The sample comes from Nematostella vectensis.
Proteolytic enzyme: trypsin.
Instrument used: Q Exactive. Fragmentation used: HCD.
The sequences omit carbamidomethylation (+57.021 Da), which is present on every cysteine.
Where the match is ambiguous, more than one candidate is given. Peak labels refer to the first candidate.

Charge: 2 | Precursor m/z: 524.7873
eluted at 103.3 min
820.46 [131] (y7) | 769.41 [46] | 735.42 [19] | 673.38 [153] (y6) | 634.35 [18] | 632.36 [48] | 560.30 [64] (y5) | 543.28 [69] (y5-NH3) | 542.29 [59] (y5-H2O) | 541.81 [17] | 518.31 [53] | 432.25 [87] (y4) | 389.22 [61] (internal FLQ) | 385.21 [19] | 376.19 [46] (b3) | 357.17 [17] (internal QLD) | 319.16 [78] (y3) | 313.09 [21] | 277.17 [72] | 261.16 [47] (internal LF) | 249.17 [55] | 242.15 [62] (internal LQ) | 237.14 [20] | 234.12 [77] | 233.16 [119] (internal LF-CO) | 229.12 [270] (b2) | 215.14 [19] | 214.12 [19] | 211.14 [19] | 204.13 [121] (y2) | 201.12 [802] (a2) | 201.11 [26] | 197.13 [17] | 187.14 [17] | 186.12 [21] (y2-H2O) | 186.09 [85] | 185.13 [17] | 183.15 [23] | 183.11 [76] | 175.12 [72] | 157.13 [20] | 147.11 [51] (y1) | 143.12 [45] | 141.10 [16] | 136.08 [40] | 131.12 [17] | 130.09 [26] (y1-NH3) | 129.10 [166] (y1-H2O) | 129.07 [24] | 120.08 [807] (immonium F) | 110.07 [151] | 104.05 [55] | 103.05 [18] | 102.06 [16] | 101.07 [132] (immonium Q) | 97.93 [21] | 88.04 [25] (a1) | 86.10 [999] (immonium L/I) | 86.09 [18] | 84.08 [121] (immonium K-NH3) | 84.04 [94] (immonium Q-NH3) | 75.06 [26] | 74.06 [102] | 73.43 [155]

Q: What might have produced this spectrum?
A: DLFLQLDGK 0.99

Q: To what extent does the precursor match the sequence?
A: Theoretical m/z 524.7873; mass error 0.0 ppm.

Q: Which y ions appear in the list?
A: y1, y2, y3, y4, y5, y6 and y7.